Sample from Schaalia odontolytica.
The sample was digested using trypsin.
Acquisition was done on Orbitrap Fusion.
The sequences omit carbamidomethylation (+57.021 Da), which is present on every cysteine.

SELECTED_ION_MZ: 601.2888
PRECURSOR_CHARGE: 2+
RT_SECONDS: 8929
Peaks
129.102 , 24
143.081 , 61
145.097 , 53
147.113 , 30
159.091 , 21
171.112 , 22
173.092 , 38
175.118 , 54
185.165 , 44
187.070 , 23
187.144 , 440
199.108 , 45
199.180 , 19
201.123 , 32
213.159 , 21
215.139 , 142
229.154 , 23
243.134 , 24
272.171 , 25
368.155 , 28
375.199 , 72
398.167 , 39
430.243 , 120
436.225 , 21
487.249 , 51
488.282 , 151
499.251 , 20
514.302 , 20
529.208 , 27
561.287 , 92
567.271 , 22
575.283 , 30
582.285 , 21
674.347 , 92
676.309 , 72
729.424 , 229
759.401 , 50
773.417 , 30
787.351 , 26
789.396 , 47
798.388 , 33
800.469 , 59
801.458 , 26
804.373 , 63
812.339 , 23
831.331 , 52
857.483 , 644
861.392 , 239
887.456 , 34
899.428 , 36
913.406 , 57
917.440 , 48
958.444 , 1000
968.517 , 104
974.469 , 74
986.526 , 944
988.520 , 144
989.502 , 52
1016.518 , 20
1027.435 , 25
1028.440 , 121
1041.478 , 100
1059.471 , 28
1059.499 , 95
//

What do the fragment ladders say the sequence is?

Neutral precursor mass: 1200.563 Da, from m/z 601.2888 at charge 2+.

From the C-terminus, the y series, with water plus one proton (19.018) as its origin:
y1 147.113: +128.095 = K
y3 430.243: +283.130 = possibly P + W
y4 561.287: +131.044 = M
y5 676.309: +115.022 = D
y6 804.373: +128.064 = Q
y7 861.392: +57.019 = G
y8 958.444: +97.052 = P
y9 1059.499: +101.055 = T
Difference between MH+ and the last y ion: 142.07 = a mass that would fit A + A

Combined: <142.07>TPGQDM<283.130>K. These steps give only the mass of each gap.

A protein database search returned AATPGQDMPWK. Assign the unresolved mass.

142.07: AA, 142.074 by calculation
283.130: PW, 283.132 by calculation
Whole peptide: calculated 1200.560 Da, measured 1200.563.

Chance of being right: 0.99
Fragment annotation: 129.102 y1-H2O; 143.081 b2; 147.113 y1; 159.091 W immonium; 398.167 int. PGQD; 430.243 y3; 529.208 int. PGQDM; 561.287 y4; 676.309 y5; 787.351 y6-NH3; 804.373 y6; 861.392 y7; 958.444 y8; 1041.478 y9-H2O; 1059.499 y9